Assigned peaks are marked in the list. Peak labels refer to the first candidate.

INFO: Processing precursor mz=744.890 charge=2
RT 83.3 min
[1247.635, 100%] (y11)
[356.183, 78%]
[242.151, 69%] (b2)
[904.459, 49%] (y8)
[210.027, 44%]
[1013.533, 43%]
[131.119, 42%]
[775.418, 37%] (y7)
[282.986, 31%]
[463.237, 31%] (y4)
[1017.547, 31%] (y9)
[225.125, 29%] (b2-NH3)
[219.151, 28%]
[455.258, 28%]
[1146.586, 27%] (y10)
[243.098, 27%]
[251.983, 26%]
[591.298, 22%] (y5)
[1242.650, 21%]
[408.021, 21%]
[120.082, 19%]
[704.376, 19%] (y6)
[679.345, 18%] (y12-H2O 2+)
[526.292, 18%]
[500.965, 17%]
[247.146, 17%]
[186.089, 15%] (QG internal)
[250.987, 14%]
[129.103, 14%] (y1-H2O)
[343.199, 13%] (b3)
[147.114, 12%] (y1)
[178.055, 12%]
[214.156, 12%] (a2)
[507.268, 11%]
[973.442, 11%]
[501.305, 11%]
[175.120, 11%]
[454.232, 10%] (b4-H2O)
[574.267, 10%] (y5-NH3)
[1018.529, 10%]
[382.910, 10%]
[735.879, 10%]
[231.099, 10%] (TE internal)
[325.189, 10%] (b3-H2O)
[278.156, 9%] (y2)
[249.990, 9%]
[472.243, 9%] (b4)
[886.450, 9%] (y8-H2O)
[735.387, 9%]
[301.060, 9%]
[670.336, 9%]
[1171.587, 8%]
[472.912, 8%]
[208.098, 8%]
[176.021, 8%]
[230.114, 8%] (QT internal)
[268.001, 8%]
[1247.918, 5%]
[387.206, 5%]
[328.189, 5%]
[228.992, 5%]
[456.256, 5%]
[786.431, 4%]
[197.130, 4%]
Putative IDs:
- IQTEIEALQGQMK, very high
Molecular formula: C63H109N17O22S
Calculated mass: 1487.7654 Da
Cleavages seen: 10 of 12
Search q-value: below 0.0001
Order not shown by the fragments: I1-Q2, G10-Q11

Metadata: The proteins had been digested by trypsin. Source instrument: Q Exactive.